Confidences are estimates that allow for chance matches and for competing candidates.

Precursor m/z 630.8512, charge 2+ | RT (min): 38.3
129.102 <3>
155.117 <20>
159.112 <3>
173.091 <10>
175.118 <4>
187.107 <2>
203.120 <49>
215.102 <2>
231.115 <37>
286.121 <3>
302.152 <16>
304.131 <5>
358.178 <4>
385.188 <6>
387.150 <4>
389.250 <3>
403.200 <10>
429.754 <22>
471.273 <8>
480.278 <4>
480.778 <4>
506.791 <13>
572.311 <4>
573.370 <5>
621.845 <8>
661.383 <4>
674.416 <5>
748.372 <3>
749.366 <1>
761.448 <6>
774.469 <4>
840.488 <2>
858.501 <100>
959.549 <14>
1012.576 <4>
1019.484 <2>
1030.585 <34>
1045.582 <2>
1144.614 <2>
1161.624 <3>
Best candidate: VMATPSTLATLR, probability 99%
Formula: C54H97N15O17S
Monoisotopic mass: 1259.6908 Da
Intensity explained: 87%
Bond coverage: 9 of 11
Species: Mycolicibacterium smegmatis
Neutral mass: 1259.688 Da
Residues the ladder does not order: L8-A9, T10-L11
Matched peaks: internal AT at 173.09 | y1 at 175.12 | a2 at 203.12 | b2 at 231.12 | internal MAT-H2O at 286.12 | b3 at 302.15 | internal MAT at 304.13 | b4-H2O at 385.19 | y3 at 389.25 | b4 at 403.20 | y8 2+ at 429.75 | y9-H2O 2+ at 471.27 | y9 2+ at 480.28 | y9 2+ 13C at 480.78 | y10-H2O 2+ at 506.79 | y11-H2O 2+ at 572.31 | y5 at 573.37 | p-H2O 2+ at 621.85 | y6 at 674.42 | y7 at 761.45 | y8-H2O at 840.49 | y8 at 858.50 | y9 at 959.55 | y10-H2O at 1012.58 | y10 at 1030.59 | y11 at 1161.62

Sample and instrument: Organism of origin: Mycolicibacterium smegmatis. The sample: material: cells; genotype: CarD-FLAG; treatment: anhydrotetracycline induction; dose: 1 ng/mL anhydrotetracycline; time: exponential phase (6 h); medium: Middlebrook 7H9 with 0.2% glycerol and 0.05% Tween 80; extract: anti-FLAG immunoprecipitation eluate. Cleaved with trypsin. Instrument used: Orbitrap Fusion Lumos. Fragmentation used: HCD.